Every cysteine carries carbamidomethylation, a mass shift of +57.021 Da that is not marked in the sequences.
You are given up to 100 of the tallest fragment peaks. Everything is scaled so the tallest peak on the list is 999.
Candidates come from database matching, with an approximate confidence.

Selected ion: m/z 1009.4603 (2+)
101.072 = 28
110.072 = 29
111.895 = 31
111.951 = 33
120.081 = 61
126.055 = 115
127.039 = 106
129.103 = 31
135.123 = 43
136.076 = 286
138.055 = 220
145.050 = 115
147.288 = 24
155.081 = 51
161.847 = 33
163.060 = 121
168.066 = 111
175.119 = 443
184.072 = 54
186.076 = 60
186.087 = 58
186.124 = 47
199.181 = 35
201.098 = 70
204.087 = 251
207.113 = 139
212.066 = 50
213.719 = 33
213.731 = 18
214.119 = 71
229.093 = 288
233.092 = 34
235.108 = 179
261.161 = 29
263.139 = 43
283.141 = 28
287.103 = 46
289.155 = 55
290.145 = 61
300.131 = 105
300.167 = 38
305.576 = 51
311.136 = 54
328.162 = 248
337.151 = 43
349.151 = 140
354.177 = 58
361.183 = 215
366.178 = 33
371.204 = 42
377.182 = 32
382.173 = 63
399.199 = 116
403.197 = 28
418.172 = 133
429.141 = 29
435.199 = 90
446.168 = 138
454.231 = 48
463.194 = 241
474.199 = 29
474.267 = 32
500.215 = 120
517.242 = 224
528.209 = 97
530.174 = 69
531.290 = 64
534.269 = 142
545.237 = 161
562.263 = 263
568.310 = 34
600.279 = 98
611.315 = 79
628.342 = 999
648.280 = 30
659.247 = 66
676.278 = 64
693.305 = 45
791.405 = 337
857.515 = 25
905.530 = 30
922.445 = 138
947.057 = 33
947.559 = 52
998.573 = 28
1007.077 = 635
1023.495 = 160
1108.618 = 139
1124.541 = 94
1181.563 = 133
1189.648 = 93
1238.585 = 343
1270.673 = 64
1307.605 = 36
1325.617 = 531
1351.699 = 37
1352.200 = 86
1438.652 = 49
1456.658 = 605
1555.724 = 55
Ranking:
1. YANNVMSGGTTMYPGIADR, near certain, 99%
Modifications: none | Monoisotopic mass: 2016.9033 Da | Precursor mass error: +1.3 ppm | Share of listed intensity explained: 62% | Cleavages seen: 17 of 18 | From protein: Actin, alpha skeletal muscle (Acta1, P68134) | Position in protein: 296-314 | Taxon: Mus musculus | Neutral mass: 2016.906 Da | Cleavage: one end was not made by the enzyme | Residues whose order the peaks leave open: Y1-A2
Matched peaks: 136.076 -> Y immonium | 155.081 -> internal PG | 175.119 -> y1 | 186.087 -> internal AN | 186.124 -> internal NV-CO | 201.098 -> internal NN-CO | 207.113 -> a2 | 214.119 -> internal NV | 229.093 -> internal NN | 235.108 -> b2 | 290.145 -> y2 | 300.131 -> internal ANN | 328.162 -> internal NNV | 349.151 -> b3 | 361.183 -> y3 | 399.199 -> internal ANNV | 435.199 -> a4 | 446.168 -> b4-NH3 | 454.231 -> internal PGIAD | 463.194 -> b4 | 474.267 -> y4 | 531.290 -> y5 | 534.269 -> a5 | 545.237 -> b5-NH3 | 562.263 -> b5 | 611.315 -> y6-NH3 | 628.342 -> y6 | 676.278 -> b6-NH3 | 693.305 -> b6 | 791.405 -> y7 | 922.445 -> y8 | 1023.495 -> y9 | 1124.541 -> y10 | 1181.563 -> y11 | 1238.585 -> y12 | 1307.605 -> y13-H2O | 1325.617 -> y13 | 1438.652 -> y14-H2O | 1456.658 -> y14 | 1555.724 -> y15

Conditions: The sample originates from Mus musculus. Sample details: treatment: pulsed SILAC heavy lysine diet. Peptides were generated by digestion with trypsin. The fragments were produced by HCD.